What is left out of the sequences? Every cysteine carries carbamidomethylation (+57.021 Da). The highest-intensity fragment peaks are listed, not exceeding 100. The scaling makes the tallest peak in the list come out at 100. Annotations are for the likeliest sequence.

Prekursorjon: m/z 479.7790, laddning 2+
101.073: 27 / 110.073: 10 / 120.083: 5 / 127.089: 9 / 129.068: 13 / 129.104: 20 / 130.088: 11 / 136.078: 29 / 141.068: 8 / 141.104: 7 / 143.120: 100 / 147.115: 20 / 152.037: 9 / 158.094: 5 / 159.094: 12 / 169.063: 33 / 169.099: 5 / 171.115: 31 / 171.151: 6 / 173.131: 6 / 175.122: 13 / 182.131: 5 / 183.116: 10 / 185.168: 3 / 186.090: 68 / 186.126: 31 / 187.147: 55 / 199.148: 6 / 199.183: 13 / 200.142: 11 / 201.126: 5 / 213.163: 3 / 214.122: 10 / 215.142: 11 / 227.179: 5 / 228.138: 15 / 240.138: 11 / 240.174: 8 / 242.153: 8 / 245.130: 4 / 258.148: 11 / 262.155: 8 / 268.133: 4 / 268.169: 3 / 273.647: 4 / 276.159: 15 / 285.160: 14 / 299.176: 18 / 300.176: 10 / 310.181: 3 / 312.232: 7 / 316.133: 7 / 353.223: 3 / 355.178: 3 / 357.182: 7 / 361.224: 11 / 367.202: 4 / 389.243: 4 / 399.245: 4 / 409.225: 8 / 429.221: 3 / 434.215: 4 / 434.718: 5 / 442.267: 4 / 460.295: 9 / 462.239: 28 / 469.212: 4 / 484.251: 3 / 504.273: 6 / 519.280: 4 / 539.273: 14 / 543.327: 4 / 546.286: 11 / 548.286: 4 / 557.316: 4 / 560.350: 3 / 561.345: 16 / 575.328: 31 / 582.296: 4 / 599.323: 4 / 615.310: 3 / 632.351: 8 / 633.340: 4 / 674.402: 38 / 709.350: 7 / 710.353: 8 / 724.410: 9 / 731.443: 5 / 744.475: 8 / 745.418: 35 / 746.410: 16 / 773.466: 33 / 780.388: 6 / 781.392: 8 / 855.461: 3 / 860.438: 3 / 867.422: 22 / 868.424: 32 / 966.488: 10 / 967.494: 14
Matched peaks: y1 147.115, y2 276.159, y3 462.239, y4 575.328, y5 674.402, y6 773.466, b2 186.090, b3 285.160, y1-18 129.104, y1-17 130.088, y2-18 258.148, y4-18 557.316, b2-17 169.063, b3-17 268.133, b4-17 367.202, a2 158.094, int(VVL) 312.232, int(VLW) 399.245, int(LWE) 429.221, imm(Q) 101.073, imm(W) 159.094
Candidate: GQVVLWEK, confident
Modified residues: none | Formula: C45H71N11O12 | Theoretical neutral mass: 957.5284 Da | Share of listed intensity explained: 31% | Bonds covered: 6 of 7 | Species: Carnobacterium divergens | Precursor neutral mass: 957.543 Da
Apparently also in the isolation window: AVGLQVSAYHFSR, 3+, precursor 478.93. Ions: b2 171.115, y1 175.122, b3 228.138, y2 262.155, y3 409.225, y4 546.286, y5 709.350, y6 780.388, y7 867.422, y8 966.488

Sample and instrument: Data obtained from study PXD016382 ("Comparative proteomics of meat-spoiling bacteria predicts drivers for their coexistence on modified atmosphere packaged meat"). Conditions of this sample: material: bacterial cells; medium: meat simulation medium; time: exponential growth phase. Digestion protease: trypsin. Instrument: Q Exactive HF-X, HCD.